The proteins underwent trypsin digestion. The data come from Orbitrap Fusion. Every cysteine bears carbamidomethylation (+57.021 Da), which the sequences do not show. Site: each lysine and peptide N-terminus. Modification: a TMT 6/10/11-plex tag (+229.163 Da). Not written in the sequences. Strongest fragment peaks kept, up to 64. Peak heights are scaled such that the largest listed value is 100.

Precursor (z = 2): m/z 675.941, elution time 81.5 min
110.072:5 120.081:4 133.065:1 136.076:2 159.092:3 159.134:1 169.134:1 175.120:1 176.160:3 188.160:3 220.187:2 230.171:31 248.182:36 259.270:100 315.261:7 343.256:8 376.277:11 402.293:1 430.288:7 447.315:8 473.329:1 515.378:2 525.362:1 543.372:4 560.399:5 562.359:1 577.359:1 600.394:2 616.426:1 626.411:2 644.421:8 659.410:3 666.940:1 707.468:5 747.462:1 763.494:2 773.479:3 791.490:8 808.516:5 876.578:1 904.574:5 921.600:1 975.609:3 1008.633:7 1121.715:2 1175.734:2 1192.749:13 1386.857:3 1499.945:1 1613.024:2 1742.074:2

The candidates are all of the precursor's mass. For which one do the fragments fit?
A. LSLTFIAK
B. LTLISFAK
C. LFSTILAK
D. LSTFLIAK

A: LSLTFIAK. b and y ions matched: 14 for A, 6 for B, 9 for C and 10 for D.

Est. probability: 99%
Assigned peaks: 120.081: immonium F, 230.171: intact tag, 315.261: a1, 343.256: b1, 376.277: y1, 402.293: a2, 430.288: b2, 447.315: y2, 515.378: a3, 525.362: b3-H2O, 543.372: b3, 560.399: y3, 616.426: a4, 626.411: b4-H2O, 644.421: b4, 666.940: precursor-H2O++, 707.468: y4, 763.494: a5, 773.479: b5-H2O, 791.490: b5, 808.516: y5, 876.578: a6, 904.574: b6, 921.600: y6, 975.609: b7, 1008.633: y7